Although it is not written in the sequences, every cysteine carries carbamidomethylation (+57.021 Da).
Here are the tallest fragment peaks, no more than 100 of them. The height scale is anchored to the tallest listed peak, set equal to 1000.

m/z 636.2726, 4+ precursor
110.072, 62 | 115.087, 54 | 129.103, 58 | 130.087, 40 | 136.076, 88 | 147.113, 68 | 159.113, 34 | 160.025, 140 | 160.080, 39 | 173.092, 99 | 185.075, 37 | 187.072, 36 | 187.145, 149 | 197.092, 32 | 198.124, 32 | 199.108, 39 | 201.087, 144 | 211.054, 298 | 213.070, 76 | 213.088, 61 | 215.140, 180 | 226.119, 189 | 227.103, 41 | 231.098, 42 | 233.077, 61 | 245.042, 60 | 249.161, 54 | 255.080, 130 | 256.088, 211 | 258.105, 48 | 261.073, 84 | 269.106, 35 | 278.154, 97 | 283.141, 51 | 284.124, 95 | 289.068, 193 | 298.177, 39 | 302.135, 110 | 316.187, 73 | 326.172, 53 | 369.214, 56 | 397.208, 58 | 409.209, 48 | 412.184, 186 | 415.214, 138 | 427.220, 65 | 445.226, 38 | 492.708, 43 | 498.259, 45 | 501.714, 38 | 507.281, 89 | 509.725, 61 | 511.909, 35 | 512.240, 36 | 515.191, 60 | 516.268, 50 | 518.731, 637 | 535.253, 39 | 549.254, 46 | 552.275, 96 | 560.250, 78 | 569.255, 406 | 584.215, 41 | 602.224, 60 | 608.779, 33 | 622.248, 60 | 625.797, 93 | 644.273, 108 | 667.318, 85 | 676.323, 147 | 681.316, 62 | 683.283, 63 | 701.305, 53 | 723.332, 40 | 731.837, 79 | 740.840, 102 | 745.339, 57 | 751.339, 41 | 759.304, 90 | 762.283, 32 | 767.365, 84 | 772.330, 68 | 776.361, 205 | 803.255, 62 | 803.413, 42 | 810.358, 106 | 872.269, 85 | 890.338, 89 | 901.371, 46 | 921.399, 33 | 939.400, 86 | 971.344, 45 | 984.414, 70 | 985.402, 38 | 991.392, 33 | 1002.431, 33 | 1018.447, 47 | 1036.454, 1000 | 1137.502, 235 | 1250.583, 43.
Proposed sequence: MTPQGECSVAETLTPEEEHHMK via the M+1 peak [likely, 65%]; else MTPQ[Deamidated]GECSVAETLTPEEEHHMK [long shot, 25%]
Source protein: Rho guanine nucleotide exchange factor 38 (ARHGEF38, Q9NXL2)
Protein positions: 68-89
Species: Homo sapiens
Assigned peaks, assuming the first:
110.072 imm(H)
129.103 y1-18
130.087 y1-17
147.113 y1
173.092 int. AE-28
187.072 int. GE
187.145 int. TL-28
198.124 int. PQ-28
199.108 int. TP
201.087 int. AE
213.088 int. ET-18
215.140 int. TL
226.119 int. PQ
227.103 int. PE
231.098 int. ET
269.106 int. HM
278.154 y2
283.141 int. PQG
284.124 int. AET-18
298.177 int. TLT-18
302.135 int. AET
316.187 int. TLT
412.184 int. PQGE
415.214 y3
509.725 y8-18^2+
518.731 y8^2+
552.275 y4
560.250 y9-18^2+
569.255 y9^2+
622.248 int. PEEEH
625.797 y10^2+
644.273 b6
667.318 y11-18^2+
676.323 y11^2+
681.316 y5
731.837 y12-18^2+
740.840 y12^2+
759.304 int. PEEEHH
776.361 y13^2+
810.358 y6
921.399 y7-18
939.400 y7
1018.447 y8-18
1036.454 y8
1137.502 y9
1250.583 y10

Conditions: The specimen is from Homo sapiens. The protease here was trypsin. Peptides were fragmented with HCD.